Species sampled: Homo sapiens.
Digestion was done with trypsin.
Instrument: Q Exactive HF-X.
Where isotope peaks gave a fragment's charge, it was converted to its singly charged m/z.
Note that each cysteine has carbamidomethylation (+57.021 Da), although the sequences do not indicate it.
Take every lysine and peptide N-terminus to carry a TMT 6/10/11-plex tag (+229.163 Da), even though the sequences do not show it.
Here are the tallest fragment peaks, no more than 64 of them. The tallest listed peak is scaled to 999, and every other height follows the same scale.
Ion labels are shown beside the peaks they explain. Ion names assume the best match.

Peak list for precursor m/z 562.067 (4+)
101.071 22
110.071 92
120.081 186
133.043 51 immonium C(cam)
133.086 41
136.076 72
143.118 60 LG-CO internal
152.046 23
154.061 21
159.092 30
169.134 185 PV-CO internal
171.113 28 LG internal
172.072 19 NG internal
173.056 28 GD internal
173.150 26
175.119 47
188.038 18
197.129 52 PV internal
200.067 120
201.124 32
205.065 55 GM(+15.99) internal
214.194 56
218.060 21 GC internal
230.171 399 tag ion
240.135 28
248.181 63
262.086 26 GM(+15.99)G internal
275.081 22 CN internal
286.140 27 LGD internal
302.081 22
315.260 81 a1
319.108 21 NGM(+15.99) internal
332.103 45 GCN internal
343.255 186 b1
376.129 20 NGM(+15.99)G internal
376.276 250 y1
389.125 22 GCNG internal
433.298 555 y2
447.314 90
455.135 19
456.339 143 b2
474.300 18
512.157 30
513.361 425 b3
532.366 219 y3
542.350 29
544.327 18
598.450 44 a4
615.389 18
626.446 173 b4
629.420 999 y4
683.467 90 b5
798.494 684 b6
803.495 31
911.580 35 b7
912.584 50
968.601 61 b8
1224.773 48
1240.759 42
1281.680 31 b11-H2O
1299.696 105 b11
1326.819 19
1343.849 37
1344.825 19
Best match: ILGLGDLGCNGM(+15.99)GIPVGK - 99%
PTMs: oxidation on M12 | Molecular formula: C92[13C]8H171N23[15N]2O28S2 | Intensity explained: 79% | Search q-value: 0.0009 | Source protein: NADP-dependent malic enzyme (ME1, P48163) | Position in protein: 156-173 | Taxon: Homo sapiens | Precursor neutral mass: 2244.239 Da | Order taken from the database: C9-G11, M12-I14